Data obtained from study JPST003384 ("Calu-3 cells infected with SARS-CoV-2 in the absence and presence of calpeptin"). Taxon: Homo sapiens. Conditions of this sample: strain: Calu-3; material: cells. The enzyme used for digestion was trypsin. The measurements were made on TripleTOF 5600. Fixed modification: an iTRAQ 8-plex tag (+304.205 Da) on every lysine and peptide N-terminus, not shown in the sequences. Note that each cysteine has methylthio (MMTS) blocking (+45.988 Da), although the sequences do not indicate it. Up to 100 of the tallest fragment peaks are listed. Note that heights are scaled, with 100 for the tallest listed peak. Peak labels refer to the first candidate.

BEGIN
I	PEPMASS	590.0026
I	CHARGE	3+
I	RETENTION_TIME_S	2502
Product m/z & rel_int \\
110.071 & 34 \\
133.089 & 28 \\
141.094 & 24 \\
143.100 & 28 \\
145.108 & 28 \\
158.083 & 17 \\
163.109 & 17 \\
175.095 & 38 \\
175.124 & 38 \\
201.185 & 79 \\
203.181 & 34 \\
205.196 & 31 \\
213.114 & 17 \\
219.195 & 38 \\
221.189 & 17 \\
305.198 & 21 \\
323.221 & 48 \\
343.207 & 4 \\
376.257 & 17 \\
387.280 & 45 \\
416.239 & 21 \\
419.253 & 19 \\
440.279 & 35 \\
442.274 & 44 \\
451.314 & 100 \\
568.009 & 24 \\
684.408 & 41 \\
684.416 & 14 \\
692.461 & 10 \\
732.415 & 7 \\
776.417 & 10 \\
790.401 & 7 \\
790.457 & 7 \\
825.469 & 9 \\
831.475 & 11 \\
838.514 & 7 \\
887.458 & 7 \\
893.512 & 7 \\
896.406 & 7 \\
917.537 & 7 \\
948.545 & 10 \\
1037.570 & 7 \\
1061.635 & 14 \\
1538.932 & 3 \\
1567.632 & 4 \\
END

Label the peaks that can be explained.
ion	m/z
y_1	451.314
y_3	692.461
b_1	442.274
b_3	684.408
b_4	831.475
b_4^2	416.239
imm. H	110.071

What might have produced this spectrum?
HLEFMNQLK
Posterior probability: 90%
Could also be: none

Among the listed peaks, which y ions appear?
y1 and y3.